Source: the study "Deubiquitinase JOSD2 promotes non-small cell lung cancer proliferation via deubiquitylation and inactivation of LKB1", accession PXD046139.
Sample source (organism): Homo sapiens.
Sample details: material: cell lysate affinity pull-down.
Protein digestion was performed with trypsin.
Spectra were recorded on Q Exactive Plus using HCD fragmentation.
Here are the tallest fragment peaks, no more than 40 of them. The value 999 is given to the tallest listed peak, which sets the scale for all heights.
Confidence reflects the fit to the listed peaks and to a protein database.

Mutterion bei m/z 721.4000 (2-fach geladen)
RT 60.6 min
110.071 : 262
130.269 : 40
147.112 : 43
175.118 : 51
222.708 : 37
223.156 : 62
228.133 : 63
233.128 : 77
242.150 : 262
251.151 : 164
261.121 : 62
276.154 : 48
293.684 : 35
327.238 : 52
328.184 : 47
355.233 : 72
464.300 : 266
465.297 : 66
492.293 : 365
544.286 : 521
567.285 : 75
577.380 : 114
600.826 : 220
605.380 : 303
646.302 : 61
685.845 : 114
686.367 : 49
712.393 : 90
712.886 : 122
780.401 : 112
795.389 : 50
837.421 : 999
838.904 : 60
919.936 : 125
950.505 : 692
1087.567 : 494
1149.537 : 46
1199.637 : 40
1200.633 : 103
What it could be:
1. AGILHLGNVGFTSR (prob. 0.99)
PTMs: none
Molecular formula: C64H104N20O18
Share of listed intensity explained: 84%
Source protein: Unconventional myosin-Va (MYO5A, Q9Y4I1)
Species: Homo sapiens
Neutral mass: 1440.785 Da
Peptide ends: one end was not made by the enzyme
Order taken from the database: A1-I3, N8-V9, G10-S13
Matched peaks: 110.071 = Imm-H, 175.118 = y1, 223.156 = internal-LH-CO, 242.150 = b3, 251.151 = internal-LH, 327.238 = a4, 355.233 = b4, 464.300 = a5, 492.293 = b5, 544.286 = y10(2+), 567.285 = y5, 577.380 = a6, 600.826 = y11(2+), 605.380 = b6, 712.393 = prec-H2O(2+), 712.886 = prec-NH3(2+), 780.401 = y7, 837.421 = y8, 950.505 = y9, 1087.567 = y10, 1200.633 = y11